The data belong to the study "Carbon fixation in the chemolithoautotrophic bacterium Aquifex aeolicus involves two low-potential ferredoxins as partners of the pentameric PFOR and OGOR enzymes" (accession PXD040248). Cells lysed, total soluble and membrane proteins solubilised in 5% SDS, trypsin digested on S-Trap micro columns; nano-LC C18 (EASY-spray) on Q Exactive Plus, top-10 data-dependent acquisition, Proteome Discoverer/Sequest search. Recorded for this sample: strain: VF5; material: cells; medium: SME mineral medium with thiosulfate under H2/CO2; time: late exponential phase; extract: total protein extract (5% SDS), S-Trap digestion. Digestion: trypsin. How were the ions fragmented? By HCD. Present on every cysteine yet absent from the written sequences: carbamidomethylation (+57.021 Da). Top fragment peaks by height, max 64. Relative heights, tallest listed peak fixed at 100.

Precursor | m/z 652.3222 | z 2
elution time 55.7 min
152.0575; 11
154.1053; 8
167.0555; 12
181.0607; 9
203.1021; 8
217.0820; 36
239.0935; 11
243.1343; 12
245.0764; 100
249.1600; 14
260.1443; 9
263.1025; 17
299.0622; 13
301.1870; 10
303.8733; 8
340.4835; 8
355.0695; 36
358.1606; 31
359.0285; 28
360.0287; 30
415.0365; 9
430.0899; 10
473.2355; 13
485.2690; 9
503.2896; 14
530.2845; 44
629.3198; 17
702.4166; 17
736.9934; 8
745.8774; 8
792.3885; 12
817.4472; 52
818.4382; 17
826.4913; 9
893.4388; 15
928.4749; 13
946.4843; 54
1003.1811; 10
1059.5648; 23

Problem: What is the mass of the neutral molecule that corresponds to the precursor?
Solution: Multiplying (m/z − 1.00728) by 2 gives a neutral mass of 1302.630 Da.

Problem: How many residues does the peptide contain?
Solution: Peptide length = 11 residues.

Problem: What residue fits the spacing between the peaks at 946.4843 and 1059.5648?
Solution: They sit 113.0805 apart, and that matches leucine or isoleucine (L/I) (residue mass 113.0841).

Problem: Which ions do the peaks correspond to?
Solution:
mz,ion
217.0820,a2
243.1343,int(EL)
245.0764,b2
358.1606,b3
485.2690,y4-H2O
503.2896,y4
530.2845,y9²⁺
702.4166,y6
817.4472,y7
928.4749,y8-H2O
946.4843,y8
1059.5648,y9

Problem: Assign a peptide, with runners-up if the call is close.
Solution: DELEDAKENLK, 99%

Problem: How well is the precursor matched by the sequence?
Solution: That is an error of -0.4 ppm, since the calculated m/z is 652.3224.